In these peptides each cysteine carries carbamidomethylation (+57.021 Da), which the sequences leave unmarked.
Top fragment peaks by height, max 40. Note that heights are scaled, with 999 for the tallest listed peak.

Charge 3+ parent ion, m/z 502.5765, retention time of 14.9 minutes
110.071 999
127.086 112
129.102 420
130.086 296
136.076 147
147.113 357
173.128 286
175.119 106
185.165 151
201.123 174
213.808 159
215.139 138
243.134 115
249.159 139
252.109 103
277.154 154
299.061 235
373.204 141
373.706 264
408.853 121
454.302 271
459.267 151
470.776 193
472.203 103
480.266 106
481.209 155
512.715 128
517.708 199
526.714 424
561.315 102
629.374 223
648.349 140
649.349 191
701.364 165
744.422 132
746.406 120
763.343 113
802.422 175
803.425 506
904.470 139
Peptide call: HNDITSHSCPPIK (90%)
Modified residues: only the fixed ones; Precursor error: -1.1 ppm; Cleavages seen: 4 of 12; Residues the ladder does not order: H1-N2, D3-H7, S8-C9, P10-I12
Peak assignments: 110.071 = imm(H), 526.714 = b9^2, 129.102 = y1-H2O, 147.113 = y1, 130.086 = y1-NH3, 454.302 = y4, 517.708 = b9-H2O^2, 701.364 = y6, 252.109 = b2

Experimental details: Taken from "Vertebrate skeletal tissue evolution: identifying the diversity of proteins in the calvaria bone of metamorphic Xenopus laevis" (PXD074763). Source organism: Xenopus laevis. The sample: material: calvaria bone (frontoparietal); time: stage NF60 (metamorphic tadpole). The sample was digested using trypsin. Acquisition: HCD on Q Exactive HF-X.